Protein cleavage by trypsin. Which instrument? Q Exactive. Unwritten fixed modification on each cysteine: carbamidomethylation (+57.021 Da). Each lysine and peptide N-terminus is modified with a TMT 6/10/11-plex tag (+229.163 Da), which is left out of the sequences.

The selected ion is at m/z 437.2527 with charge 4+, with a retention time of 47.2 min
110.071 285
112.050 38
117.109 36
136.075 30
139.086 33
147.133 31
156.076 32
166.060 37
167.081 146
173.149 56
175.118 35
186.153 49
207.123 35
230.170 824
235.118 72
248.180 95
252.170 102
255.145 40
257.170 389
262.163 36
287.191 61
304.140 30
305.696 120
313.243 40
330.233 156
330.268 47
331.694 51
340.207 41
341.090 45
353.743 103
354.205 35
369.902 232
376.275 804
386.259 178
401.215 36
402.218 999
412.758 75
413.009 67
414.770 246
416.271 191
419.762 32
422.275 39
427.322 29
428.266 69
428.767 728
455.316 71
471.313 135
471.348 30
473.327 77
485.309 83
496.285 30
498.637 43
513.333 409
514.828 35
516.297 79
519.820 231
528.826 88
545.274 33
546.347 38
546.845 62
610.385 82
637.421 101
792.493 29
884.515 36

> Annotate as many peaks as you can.
y1 +K (376.28), y2 +H (513.33), y2++ (257.17), y3 +P (610.39), y3++ (305.70), b1 +G (287.19), b2 +D (402.22), b4++ +PK (428.77), b5++ +L (485.31), y4-H3PO4++ (340.21), y5-H3PO4 (792.49), b4-H2O++ (419.76), b6-H3PO4++ (519.82), precursor-H3PO4++++ (412.76), int(PH-CO) (207.12), int(PH) (235.12), int(PK-CO) (427.32), int(PK) (455.32), int(KL) (471.35), Imm-H (110.07), whole tag (230.17), precursor-H3PO4++++ M+1 (413.01)

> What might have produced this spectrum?
GDPKLS[+79.9663]PHK
Confidence in the match: 0.99